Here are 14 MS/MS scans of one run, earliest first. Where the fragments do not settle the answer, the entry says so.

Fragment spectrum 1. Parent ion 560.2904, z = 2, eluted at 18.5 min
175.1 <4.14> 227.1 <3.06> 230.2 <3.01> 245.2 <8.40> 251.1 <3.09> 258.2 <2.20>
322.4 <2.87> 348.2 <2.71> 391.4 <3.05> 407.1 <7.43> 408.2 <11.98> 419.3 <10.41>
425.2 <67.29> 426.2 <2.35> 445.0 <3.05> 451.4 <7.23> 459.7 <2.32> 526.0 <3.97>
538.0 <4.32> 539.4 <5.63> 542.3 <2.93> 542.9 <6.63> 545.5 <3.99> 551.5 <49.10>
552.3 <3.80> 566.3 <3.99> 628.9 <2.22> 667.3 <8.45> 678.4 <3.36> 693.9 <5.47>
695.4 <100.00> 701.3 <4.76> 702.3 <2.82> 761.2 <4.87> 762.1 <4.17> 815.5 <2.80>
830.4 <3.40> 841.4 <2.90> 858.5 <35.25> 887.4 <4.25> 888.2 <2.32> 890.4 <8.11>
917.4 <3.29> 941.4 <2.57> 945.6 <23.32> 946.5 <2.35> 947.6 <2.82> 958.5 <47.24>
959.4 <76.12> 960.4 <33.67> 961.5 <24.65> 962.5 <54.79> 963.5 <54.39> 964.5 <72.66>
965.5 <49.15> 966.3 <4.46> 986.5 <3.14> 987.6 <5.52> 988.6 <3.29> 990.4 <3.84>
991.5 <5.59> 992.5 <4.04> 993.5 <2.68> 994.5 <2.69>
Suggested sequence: no confident match

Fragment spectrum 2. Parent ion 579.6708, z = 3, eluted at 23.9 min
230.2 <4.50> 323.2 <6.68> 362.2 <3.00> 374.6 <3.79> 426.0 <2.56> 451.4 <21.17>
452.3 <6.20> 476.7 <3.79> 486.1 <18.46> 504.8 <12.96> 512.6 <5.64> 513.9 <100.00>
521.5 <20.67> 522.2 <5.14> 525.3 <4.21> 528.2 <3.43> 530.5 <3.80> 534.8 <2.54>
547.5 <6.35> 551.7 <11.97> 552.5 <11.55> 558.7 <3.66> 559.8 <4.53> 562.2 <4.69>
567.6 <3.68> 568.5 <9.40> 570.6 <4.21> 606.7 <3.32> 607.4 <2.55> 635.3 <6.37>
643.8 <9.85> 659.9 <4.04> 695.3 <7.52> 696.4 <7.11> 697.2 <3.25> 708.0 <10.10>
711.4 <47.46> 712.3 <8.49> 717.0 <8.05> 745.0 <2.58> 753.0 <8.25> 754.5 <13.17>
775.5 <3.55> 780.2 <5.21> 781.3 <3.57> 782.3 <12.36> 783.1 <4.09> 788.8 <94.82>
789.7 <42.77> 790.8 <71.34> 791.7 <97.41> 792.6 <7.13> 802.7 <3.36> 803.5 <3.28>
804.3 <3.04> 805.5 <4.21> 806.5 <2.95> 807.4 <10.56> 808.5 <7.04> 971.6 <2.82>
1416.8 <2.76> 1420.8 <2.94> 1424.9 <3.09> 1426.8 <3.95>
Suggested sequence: none found

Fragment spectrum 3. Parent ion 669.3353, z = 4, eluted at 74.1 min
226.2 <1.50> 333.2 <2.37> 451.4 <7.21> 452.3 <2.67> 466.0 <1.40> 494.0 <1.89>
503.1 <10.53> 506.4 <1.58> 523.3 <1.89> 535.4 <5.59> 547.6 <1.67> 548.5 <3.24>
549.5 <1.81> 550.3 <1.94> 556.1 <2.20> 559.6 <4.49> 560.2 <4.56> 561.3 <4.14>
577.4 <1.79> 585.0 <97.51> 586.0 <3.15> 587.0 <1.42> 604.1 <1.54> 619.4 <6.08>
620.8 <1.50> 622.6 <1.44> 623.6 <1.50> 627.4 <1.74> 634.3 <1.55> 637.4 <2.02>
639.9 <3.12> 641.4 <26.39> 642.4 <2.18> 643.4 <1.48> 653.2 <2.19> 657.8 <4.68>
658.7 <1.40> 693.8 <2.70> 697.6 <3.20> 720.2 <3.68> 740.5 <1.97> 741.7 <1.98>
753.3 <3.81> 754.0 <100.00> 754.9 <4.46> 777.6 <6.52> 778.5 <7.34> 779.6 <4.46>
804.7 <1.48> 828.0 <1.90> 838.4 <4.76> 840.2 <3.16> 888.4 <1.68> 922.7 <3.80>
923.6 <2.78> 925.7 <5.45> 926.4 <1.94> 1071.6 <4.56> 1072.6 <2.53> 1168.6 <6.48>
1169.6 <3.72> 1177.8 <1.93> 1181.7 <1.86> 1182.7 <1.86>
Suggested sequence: [TMTpro]-DVHHEPVYPQPPFSYSDLSR [90%]
Error: -1.0 ppm
Bond coverage: 3 of 19
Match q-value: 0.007
Order not fixed by the main ion series: D1-Y8, P9-Q10, P12-R20
Assignments:
226.2 <1.50> [n/a] 333.2 <2.37> [n/a] 451.4 <7.21> [n/a] 452.3 <2.67> [n/a] 466.0 <1.40> [n/a] 494.0 <1.89> [n/a]
503.1 <10.53> [b10^3] 506.4 <1.58> [n/a] 523.3 <1.89> [n/a] 535.4 <5.59> [n/a] 547.6 <1.67> [n/a] 548.5 <3.24> [n/a]
549.5 <1.81> [n/a] 550.3 <1.94> [n/a] 556.1 <2.20> [n/a] 559.6 <4.49> [n/a] 560.2 <4.56> [n/a] 561.3 <4.14> [n/a]
577.4 <1.79> [n/a] 585.0 <97.51> [y10^2] 586.0 <3.15> [n/a] 587.0 <1.42> [n/a] 604.1 <1.54> [n/a] 619.4 <6.08> [n/a]
620.8 <1.50> [n/a] 622.6 <1.44> [n/a] 623.6 <1.50> [n/a] 627.4 <1.74> [n/a] 634.3 <1.55> [n/a] 637.4 <2.02> [n/a]
639.9 <3.12> [n/a] 641.4 <26.39> [b8^2] 642.4 <2.18> [n/a] 643.4 <1.48> [n/a] 653.2 <2.19> [n/a] 657.8 <4.68> [n/a]
658.7 <1.40> [n/a] 693.8 <2.70> [n/a] 697.6 <3.20> [y12^2] 720.2 <3.68> [n/a] 740.5 <1.97> [n/a] 741.7 <1.98> [n/a]
753.3 <3.81> [n/a] 754.0 <100.00> [b10^2] 754.9 <4.46> [n/a] 777.6 <6.52> [n/a] 778.5 <7.34> [n/a] 779.6 <4.46> [n/a]
804.7 <1.48> [n/a] 828.0 <1.90> [n/a] 838.4 <4.76> [n/a] 840.2 <3.16> [n/a] 888.4 <1.68> [n/a] 922.7 <3.80> [n/a]
923.6 <2.78> [n/a] 925.7 <5.45> [n/a] 926.4 <1.94> [n/a] 1071.6 <4.56> [y9] 1072.6 <2.53> [y9 M+1] 1168.6 <6.48> [y10]
1169.6 <3.72> [y10 M+1] 1177.8 <1.93> [n/a] 1181.7 <1.86> [n/a] 1182.7 <1.86> [n/a]

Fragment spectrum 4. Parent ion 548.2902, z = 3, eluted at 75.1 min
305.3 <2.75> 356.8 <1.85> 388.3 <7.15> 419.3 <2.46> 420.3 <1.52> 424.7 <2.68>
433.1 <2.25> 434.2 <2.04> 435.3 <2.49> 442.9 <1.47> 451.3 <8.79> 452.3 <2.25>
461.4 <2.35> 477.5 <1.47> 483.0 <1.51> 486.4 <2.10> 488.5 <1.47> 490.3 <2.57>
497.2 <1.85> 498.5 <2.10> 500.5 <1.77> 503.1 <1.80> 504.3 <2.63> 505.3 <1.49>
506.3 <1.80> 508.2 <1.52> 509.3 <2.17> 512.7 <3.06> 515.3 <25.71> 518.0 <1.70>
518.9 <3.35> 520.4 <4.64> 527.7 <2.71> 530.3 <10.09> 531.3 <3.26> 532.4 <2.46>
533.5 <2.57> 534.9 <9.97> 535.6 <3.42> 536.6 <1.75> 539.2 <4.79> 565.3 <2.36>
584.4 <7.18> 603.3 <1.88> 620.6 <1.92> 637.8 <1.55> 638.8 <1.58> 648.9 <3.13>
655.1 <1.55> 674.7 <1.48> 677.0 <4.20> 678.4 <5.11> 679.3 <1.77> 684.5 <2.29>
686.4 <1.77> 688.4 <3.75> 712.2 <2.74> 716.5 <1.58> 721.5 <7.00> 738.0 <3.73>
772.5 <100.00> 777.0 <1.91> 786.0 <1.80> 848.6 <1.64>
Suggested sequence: no reliable match

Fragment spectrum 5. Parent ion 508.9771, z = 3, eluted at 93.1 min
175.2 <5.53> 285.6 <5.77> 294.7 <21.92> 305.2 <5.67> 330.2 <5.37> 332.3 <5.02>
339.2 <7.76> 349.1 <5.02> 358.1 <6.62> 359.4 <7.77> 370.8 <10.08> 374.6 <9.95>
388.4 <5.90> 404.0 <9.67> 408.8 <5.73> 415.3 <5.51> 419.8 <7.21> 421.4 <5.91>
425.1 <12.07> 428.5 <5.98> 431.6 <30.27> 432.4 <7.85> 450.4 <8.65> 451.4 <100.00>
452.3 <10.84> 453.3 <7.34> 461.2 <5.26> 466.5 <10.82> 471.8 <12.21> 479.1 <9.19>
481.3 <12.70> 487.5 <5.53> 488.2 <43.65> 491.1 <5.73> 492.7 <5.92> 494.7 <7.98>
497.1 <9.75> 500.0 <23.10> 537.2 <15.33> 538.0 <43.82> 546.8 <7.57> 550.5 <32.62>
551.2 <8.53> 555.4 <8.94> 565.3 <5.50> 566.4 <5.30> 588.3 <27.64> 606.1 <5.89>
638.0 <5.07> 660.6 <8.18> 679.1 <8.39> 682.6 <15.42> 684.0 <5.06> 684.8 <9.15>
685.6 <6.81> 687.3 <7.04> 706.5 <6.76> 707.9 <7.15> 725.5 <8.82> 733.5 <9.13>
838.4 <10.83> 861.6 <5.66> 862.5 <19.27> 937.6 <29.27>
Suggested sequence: no reliable match

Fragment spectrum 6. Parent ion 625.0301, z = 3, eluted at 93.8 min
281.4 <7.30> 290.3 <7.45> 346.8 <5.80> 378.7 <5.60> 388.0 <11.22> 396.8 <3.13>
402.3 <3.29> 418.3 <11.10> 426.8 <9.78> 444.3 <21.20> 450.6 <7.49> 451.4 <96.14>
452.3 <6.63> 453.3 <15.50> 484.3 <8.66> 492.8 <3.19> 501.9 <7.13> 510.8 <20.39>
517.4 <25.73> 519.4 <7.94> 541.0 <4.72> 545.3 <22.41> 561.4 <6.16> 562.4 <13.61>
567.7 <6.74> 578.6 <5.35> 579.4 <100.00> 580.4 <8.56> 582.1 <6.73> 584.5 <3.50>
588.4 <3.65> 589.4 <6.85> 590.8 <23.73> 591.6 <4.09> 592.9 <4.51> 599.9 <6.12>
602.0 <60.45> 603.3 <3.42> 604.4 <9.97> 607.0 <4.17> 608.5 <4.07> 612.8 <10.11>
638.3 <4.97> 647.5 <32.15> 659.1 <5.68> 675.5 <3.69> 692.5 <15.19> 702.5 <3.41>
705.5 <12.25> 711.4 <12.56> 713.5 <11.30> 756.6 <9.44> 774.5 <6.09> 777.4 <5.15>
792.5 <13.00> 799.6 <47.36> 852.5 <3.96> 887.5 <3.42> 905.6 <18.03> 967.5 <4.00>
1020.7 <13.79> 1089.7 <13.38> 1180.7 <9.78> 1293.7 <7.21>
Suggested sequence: no confident match

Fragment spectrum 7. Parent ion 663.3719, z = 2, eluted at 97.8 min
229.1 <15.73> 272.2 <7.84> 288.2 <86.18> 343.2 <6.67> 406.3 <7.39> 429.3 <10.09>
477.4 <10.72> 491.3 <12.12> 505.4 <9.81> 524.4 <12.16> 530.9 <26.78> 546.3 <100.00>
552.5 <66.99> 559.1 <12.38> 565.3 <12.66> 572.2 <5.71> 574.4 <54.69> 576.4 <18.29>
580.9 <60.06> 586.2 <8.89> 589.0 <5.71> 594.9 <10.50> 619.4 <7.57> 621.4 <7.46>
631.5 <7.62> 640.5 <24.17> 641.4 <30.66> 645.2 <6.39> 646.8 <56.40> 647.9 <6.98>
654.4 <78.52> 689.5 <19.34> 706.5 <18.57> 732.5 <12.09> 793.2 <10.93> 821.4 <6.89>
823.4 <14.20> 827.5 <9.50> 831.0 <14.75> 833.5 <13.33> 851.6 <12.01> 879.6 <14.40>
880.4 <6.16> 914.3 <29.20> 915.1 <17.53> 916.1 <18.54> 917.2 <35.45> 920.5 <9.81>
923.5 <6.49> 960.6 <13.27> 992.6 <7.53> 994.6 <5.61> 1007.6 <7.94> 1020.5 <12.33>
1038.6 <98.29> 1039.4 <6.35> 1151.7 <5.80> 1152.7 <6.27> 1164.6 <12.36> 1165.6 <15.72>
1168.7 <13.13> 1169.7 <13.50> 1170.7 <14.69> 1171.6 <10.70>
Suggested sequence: unidentified

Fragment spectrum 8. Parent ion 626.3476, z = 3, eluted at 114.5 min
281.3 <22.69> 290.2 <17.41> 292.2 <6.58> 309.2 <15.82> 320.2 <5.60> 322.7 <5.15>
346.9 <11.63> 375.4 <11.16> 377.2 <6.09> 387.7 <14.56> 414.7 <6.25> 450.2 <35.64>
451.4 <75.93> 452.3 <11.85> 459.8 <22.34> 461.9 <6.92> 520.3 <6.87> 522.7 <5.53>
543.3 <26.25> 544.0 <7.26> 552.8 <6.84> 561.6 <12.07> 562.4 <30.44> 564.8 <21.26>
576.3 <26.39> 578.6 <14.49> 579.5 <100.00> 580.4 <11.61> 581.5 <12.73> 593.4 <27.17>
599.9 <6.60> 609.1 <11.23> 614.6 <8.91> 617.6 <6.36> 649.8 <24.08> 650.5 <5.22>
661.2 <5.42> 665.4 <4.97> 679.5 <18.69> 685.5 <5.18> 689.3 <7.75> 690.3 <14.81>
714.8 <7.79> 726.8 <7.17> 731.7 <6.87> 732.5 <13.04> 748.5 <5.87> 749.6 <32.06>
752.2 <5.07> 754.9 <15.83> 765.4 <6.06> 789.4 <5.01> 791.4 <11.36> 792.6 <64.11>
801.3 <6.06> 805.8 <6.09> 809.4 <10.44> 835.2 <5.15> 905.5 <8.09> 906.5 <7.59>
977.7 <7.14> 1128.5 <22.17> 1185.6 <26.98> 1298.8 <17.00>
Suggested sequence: none found

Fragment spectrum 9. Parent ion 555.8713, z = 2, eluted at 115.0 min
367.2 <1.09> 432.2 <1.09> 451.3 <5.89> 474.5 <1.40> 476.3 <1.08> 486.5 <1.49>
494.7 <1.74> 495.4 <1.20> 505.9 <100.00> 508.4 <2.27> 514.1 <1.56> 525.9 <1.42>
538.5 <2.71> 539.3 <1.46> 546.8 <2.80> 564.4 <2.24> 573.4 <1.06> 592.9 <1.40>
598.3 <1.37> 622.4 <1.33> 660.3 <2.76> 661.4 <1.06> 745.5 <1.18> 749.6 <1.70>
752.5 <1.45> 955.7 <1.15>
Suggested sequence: none found

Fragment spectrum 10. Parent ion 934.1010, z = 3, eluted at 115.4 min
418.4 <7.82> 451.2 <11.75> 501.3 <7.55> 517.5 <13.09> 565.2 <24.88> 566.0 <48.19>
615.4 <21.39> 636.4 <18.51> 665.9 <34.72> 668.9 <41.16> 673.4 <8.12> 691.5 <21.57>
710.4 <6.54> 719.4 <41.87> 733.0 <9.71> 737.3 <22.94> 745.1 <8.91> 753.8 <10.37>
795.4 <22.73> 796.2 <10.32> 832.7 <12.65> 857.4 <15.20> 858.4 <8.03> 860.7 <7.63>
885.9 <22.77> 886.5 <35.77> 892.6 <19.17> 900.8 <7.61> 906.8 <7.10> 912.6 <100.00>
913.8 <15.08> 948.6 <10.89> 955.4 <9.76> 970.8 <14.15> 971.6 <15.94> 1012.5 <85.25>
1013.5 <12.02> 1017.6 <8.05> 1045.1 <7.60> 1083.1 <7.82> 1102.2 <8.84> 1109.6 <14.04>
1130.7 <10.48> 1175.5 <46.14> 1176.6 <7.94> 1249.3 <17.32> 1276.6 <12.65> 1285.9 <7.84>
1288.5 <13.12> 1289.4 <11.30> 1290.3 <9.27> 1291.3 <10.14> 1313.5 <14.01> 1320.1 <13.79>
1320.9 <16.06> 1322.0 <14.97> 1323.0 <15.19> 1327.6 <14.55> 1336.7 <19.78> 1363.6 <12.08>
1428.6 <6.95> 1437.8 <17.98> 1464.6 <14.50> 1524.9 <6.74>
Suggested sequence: [TMTpro]-EDC[Carbamidomethyl]FDGDHTFEDIGLAAGRSQR [50%]
Assignments:
418.4 <7.82> [n/a] 451.2 <11.75> [n/a] 501.3 <7.55> [n/a] 517.5 <13.09> [n/a] 565.2 <24.88> [n/a] 566.0 <48.19> [n/a]
615.4 <21.39> [n/a] 636.4 <18.51> [n/a] 665.9 <34.72> [n/a] 668.9 <41.16> [n/a] 673.4 <8.12> [n/a] 691.5 <21.57> [b9^2]
710.4 <6.54> [y13^2] 719.4 <41.87> [n/a] 733.0 <9.71> [n/a] 737.3 <22.94> [n/a] 745.1 <8.91> [n/a] 753.8 <10.37> [n/a]
795.4 <22.73> [n/a] 796.2 <10.32> [n/a] 832.7 <12.65> [n/a] 857.4 <15.20> [n/a] 858.4 <8.03> [n/a] 860.7 <7.63> [n/a]
885.9 <22.77> [n/a] 886.5 <35.77> [b12^2 or y16^2] 892.6 <19.17> [n/a] 900.8 <7.61> [n/a] 906.8 <7.10> [n/a] 912.6 <100.00> [n/a]
913.8 <15.08> [n/a] 948.6 <10.89> [n/a] 955.4 <9.76> [n/a] 970.8 <14.15> [n/a] 971.6 <15.94> [n/a] 1012.5 <85.25> [n/a]
1013.5 <12.02> [n/a] 1017.6 <8.05> [n/a] 1045.1 <7.60> [n/a] 1083.1 <7.82> [n/a] 1102.2 <8.84> [n/a] 1109.6 <14.04> [n/a]
1130.7 <10.48> [n/a] 1175.5 <46.14> [n/a] 1176.6 <7.94> [n/a] 1249.3 <17.32> [n/a] 1276.6 <12.65> [n/a] 1285.9 <7.84> [n/a]
1288.5 <13.12> [n/a] 1289.4 <11.30> [n/a] 1290.3 <9.27> [n/a] 1291.3 <10.14> [n/a] 1313.5 <14.01> [b21^2] 1320.1 <13.79> [n/a]
1320.9 <16.06> [n/a] 1322.0 <14.97> [n/a] 1323.0 <15.19> [n/a] 1327.6 <14.55> [n/a] 1336.7 <19.78> [n/a] 1363.6 <12.08> [b9-18]
1428.6 <6.95> [n/a] 1437.8 <17.98> [n/a] 1464.6 <14.50> [n/a] 1524.9 <6.74> [n/a]

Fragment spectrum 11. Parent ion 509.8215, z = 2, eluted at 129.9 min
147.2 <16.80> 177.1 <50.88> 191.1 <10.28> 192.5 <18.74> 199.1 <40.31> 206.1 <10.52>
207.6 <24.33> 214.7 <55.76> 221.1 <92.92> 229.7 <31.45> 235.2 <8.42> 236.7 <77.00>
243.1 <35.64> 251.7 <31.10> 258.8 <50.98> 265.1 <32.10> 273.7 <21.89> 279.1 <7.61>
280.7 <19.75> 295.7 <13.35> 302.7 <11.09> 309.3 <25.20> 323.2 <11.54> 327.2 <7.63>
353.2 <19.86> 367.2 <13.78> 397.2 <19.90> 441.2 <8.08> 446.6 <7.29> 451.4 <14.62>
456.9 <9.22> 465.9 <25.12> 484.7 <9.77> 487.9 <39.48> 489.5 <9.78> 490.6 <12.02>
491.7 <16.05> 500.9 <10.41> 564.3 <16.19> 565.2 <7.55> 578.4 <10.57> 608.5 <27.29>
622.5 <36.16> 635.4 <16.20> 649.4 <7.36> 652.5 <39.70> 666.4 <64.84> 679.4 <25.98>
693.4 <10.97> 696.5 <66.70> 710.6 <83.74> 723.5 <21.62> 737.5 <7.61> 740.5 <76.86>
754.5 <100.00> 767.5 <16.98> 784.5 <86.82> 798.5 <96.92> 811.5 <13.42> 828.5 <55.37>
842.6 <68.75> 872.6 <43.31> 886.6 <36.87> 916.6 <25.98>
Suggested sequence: no confident match

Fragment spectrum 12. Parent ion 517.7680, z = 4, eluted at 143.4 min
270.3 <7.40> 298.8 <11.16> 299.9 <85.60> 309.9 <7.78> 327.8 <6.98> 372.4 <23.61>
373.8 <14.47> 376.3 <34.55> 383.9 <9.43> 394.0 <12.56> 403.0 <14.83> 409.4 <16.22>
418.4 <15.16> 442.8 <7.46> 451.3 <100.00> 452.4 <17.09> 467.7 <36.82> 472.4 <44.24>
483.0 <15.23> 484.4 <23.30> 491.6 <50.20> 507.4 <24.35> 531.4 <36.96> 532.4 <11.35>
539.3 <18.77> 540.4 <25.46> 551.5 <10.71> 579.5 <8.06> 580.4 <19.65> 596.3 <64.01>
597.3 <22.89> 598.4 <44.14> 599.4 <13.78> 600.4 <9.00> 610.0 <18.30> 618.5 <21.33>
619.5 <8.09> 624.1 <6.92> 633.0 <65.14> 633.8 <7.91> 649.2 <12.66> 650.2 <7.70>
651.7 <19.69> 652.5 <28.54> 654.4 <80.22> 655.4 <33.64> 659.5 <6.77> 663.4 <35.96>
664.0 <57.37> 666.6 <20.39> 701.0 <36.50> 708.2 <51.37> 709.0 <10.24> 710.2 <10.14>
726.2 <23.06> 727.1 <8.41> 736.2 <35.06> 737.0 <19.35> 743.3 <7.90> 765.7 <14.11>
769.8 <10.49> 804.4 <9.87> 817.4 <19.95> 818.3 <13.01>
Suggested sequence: [TMTpro]-MAFPC[Carbamidomethyl]FDEPAFK[TMTpro] [99%]
Error: -1.3 ppm
Bond coverage: 7 of 11
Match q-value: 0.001
Order not fixed by the main ion series: M1-A2, F6-E8, P9-A10
Assignments:
270.3 <7.40> [n/a] 298.8 <11.16> [n/a] 299.9 <85.60> [y2^2] 309.9 <7.78> [n/a] 327.8 <6.98> [b3^2] 372.4 <23.61> [n/a]
373.8 <14.47> [n/a] 376.3 <34.55> [n/a] 383.9 <9.43> [y4^2] 394.0 <12.56> [n/a] 403.0 <14.83> [n/a] 409.4 <16.22> [n/a]
418.4 <15.16> [n/a] 442.8 <7.46> [n/a] 451.3 <100.00> [y1] 452.4 <17.09> [y1 M+1] 467.7 <36.82> [n/a] 472.4 <44.24> [n/a]
483.0 <15.23> [n/a] 484.4 <23.30> [n/a] 491.6 <50.20> [n/a] 507.4 <24.35> [b2] 531.4 <36.96> [n/a] 532.4 <11.35> [n/a]
539.3 <18.77> [n/a] 540.4 <25.46> [n/a] 551.5 <10.71> [n/a] 579.5 <8.06> [y7^2] 580.4 <19.65> [y2-18] 596.3 <64.01> [n/a]
597.3 <22.89> [n/a] 598.4 <44.14> [y2] 599.4 <13.78> [y2 M+1] 600.4 <9.00> [n/a] 610.0 <18.30> [n/a] 618.5 <21.33> [n/a]
619.5 <8.09> [n/a] 624.1 <6.92> [n/a] 633.0 <65.14> [n/a] 633.8 <7.91> [n/a] 649.2 <12.66> [n/a] 650.2 <7.70> [n/a]
651.7 <19.69> [n/a] 652.5 <28.54> [n/a] 654.4 <80.22> [b3] 655.4 <33.64> [b3 M+1] 659.5 <6.77> [y8^2] 663.4 <35.96> [n/a]
664.0 <57.37> [n/a] 666.6 <20.39> [n/a] 701.0 <36.50> [n/a] 708.2 <51.37> [y9^2] 709.0 <10.24> [n/a] 710.2 <10.14> [n/a]
726.2 <23.06> [n/a] 727.1 <8.41> [n/a] 736.2 <35.06> [b10^2] 737.0 <19.35> [n/a] 743.3 <7.90> [n/a] 765.7 <14.11> [n/a]
769.8 <10.49> [n/a] 804.4 <9.87> [n/a] 817.4 <19.95> [n/a] 818.3 <13.01> [n/a]

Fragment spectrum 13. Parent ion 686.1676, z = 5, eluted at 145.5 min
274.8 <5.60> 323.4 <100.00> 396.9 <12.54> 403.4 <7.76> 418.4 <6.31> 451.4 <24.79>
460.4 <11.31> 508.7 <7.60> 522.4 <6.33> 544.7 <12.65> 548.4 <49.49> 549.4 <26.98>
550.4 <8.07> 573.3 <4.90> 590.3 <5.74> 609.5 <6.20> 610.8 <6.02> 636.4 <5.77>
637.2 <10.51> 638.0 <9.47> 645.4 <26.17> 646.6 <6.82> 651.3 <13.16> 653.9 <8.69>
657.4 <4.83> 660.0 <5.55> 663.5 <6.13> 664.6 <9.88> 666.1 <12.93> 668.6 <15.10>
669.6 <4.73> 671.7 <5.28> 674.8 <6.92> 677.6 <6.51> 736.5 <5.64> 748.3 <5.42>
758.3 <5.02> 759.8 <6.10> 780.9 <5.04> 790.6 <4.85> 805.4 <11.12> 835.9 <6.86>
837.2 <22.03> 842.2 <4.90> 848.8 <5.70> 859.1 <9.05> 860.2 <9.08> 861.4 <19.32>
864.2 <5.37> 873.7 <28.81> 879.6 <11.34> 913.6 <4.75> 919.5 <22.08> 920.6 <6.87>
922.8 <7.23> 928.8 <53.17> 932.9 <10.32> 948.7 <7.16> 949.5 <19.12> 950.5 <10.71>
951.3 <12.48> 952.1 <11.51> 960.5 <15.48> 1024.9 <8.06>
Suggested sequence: [TMTpro]-LMQQNPAGELEGFQAQGHPPSLFPPK[TMTpro] [90%]
Error: -1.0 ppm
Bond coverage: 8 of 25
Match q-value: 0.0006
Order not fixed by the main ion series: M2-Q3, P6-L22
Assignments:
274.8 <5.60> [y2^2] 323.4 <100.00> [y3^2] 396.9 <12.54> [y4^2] 403.4 <7.76> [n/a] 418.4 <6.31> [b1] 451.4 <24.79> [y1]
460.4 <11.31> [b5^2] 508.7 <7.60> [n/a] 522.4 <6.33> [n/a] 544.7 <12.65> [n/a] 548.4 <49.49> [y2] 549.4 <26.98> [n/a]
550.4 <8.07> [n/a] 573.3 <4.90> [n/a] 590.3 <5.74> [n/a] 609.5 <6.20> [n/a] 610.8 <6.02> [n/a] 636.4 <5.77> [n/a]
637.2 <10.51> [n/a] 638.0 <9.47> [n/a] 645.4 <26.17> [y3] 646.6 <6.82> [y3 M+1] 651.3 <13.16> [n/a] 653.9 <8.69> [n/a]
657.4 <4.83> [n/a] 660.0 <5.55> [n/a] 663.5 <6.13> [n/a] 664.6 <9.88> [n/a] 666.1 <12.93> [n/a] 668.6 <15.10> [n/a]
669.6 <4.73> [n/a] 671.7 <5.28> [n/a] 674.8 <6.92> [n/a] 677.6 <6.51> [b3] 736.5 <5.64> [n/a] 748.3 <5.42> [n/a]
758.3 <5.02> [n/a] 759.8 <6.10> [n/a] 780.9 <5.04> [n/a] 790.6 <4.85> [n/a] 805.4 <11.12> [b4] 835.9 <6.86> [n/a]
837.2 <22.03> [n/a] 842.2 <4.90> [n/a] 848.8 <5.70> [n/a] 859.1 <9.05> [n/a] 860.2 <9.08> [n/a] 861.4 <19.32> [n/a]
864.2 <5.37> [n/a] 873.7 <28.81> [n/a] 879.6 <11.34> [n/a] 913.6 <4.75> [n/a] 919.5 <22.08> [b5] 920.6 <6.87> [b5 M+1]
922.8 <7.23> [n/a] 928.8 <53.17> [n/a] 932.9 <10.32> [n/a] 948.7 <7.16> [n/a] 949.5 <19.12> [n/a] 950.5 <10.71> [n/a]
951.3 <12.48> [n/a] 952.1 <11.51> [n/a] 960.5 <15.48> [n/a] 1024.9 <8.06> [n/a]

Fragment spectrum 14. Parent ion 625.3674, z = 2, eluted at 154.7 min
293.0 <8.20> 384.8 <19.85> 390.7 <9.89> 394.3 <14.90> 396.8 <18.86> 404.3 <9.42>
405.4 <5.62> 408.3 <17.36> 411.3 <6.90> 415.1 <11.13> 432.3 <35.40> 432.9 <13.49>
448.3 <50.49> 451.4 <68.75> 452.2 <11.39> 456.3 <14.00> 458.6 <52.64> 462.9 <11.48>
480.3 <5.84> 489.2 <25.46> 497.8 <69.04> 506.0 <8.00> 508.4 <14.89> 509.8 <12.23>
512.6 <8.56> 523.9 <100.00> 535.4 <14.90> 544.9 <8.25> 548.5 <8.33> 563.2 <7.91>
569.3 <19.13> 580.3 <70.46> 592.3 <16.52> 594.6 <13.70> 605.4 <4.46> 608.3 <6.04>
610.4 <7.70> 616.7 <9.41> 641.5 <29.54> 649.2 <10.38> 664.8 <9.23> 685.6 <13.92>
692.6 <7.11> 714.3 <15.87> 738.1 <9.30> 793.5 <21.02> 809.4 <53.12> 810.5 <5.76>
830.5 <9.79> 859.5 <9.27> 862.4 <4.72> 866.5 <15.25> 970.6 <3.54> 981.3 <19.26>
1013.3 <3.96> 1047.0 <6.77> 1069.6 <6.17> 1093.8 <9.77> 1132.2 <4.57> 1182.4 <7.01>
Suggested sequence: no confident match

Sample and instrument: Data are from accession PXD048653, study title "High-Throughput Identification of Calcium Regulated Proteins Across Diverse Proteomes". Organism(s): Homo sapiens. Sample conditions: strain: HEK293T; material: cell lysate, soluble fraction after heating; treatment: thermal gradient 42-62 °C (PISA); fraction: 2. Digestion: trypsin. The fragmentation method was CID, and the measurements were made on Orbitrap Eclipse. Fragments were measured at unit resolution, so match them within 0.5 m/z.